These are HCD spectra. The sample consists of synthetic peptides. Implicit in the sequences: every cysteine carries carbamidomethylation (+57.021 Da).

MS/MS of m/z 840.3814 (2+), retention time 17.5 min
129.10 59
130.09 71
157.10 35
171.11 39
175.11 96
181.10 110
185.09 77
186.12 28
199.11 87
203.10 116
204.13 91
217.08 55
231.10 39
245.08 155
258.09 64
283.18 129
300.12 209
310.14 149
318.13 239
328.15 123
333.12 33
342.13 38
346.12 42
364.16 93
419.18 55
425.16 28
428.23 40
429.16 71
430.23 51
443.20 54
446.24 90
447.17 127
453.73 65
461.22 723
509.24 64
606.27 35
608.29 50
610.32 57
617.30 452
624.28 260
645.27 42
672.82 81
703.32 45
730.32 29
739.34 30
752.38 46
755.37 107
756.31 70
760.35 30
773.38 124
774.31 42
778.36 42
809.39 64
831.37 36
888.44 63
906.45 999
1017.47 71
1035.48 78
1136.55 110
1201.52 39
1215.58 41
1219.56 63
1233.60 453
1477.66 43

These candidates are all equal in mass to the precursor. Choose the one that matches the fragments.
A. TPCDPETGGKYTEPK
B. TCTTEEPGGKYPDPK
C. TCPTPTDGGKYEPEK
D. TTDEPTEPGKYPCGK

Answer: D
For the b and y ions, the match counts are 1 for A, 0 for B, 0 for C and 19 for D.

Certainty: 99%
Fragment ions:
204.13: y2
364.16: y3
461.22: y4
624.28: y5
752.38: y6
809.39: y7
906.45: y8
453.73: y8++
1136.55: y10
1233.60: y11
617.30: y11++
1477.66: y13
739.34: y13++
203.10: b2
318.13: b3
447.17: b4
645.27: b6
774.31: b7
1219.56: b11
129.10: y1-H2O
130.09: y1-NH3
186.12: y2-H2O
443.20: y4-H2O
1017.47: y9-H2O
509.24: y9-H2O++
1215.58: y11-H2O
608.29: y11-H2O++
672.82: y12-H2O++
185.09: b2-H2O
300.12: b3-H2O
429.16: b4-H2O
756.31: b7-H2O
175.11: a2
419.18: a4
831.37: precursor-H2O++
171.11: int PT-CO
181.10: int PT-H2O
199.11: int PT
217.08: int TD
231.10: int TE
245.08: int DE
258.09: int PC
283.18: int PGK
310.14: int EPT-H2O
328.15: int EPT
342.13: int DEP
346.12: int TDE
446.24: int PGKY
610.32: int PTEPGK